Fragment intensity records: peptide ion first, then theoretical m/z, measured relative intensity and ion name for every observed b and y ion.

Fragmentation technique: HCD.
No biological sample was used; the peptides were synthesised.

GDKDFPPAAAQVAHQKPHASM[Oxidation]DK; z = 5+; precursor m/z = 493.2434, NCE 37
147.113,106 (y1)
173.056,25 (b2)
262.140,80 (y2)
301.151,61 (b3)
330.653,210 (b6^2+)
379.179,23 (b7^2+)
401.182,65 (y7^2+)
416.178,212 (b4)
496.207,122 (y4)
521.928,25 (y14^3+)
545.607,23 (y15^3+)
563.246,999 (b5)
567.244,130 (y5)
597.788,123 (y10^2+)
601.637,48 (y17^3+)
633.306,169 (y11^2+)
660.299,135 (b6)
682.841,85 (y12^2+)
704.303,76 (y6)
782.388,68 (y14^2+)
801.356,282 (y7)
817.907,65 (y15^2+)
853.426,49 (y16^2+)
929.451,76 (y8)
1057.510,52 (y9)

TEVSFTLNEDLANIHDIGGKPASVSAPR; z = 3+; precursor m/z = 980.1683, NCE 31
175.119,28 (y1)
231.098,999 (b2)
272.172,91 (y2)
330.166,209 (b3)
343.209,33 (y3)
344.193,14 (y7^2+)
392.719,21 (y8^2+)
417.198,132 (b4)
430.241,73 (y4)
456.767,6 (y9^2+)
485.277,6 (y10^2+)
513.788,23 (y11^2+)
564.266,23 (b5)
570.330,31 (y12^2+)
616.341,40 (y6)
627.844,28 (y13^2+)
665.314,34 (b6)
687.378,20 (y7)
696.373,91 (y14^2+)
752.915,32 (y15^2+)
778.398,14 (b7)
784.431,393 (y8)
809.937,70 (y16^2+)
845.455,93 (y17^2+)
892.441,24 (b8)
901.997,103 (y18^2+)
912.526,16 (y9)
959.511,87 (y19^2+)
969.548,41 (y10)
1021.484,18 (b9)
1024.032,65 (y20^2+)
1026.569,173 (y11)
1081.053,154 (y21^2+)
1137.595,98 (y22^2+)
1139.653,103 (y12)
1188.119,126 (y23^2+)
1249.595,9 (b11)
1254.680,83 (y13)
1261.654,38 (y24^2+)
1305.170,53 (y25^2+)
1354.704,18 (y26^2+)
1391.739,107 (y14)
1504.823,16 (y15)
1618.866,18 (y16)
1689.903,11 (y17)

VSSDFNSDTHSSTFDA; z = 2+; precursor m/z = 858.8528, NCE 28
187.108,999 (b2)
205.082,786 (y2)
274.140,58 (b3)
352.150,424 (y3)
389.167,599 (b4)
453.198,105 (y4)
536.235,219 (b5)
540.230,46 (y5)
545.725,11 (b10^2+)
589.241,30 (b11^2+)
591.239,19 (y11^2+)
627.262,60 (y6)
632.757,63 (b12^2+)
650.278,204 (b6)
664.773,67 (y12^2+)
683.281,115 (b13^2+)
722.287,18 (y13^2+)
737.310,53 (b7)
756.815,170 (b14^2+)
764.321,246 (y7)
765.803,69 (y14^2+)
809.319,92 (y15^2+)
814.329,372 (b15^2+)
852.337,69 (b8)
865.369,318 (y8)
953.385,27 (b9)
980.396,279 (y9)
1067.428,622 (y10)
1090.444,112 (b10)
1177.476,101 (b11)
1181.471,752 (y11)
1264.508,114 (b12)
1328.539,400 (y12)
1365.555,220 (b13)
1443.566,215 (y13)
1512.624,103 (b14)
1530.598,308 (y14)
1617.630,168 (y15)

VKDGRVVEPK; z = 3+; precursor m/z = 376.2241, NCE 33
147.113,323 (y1)
228.171,22 (b2)
244.166,999 (y2)
278.664,19 (b5^2+)
328.198,36 (b6^2+)
343.198,24 (b3)
373.208,11 (y3)
392.737,177 (y7^2+)
442.253,32 (b8^2+)
450.251,322 (y8^2+)
472.277,13 (y4)
514.298,179 (y9^2+)
556.320,22 (b5)
655.389,65 (b6)
899.495,171 (y8)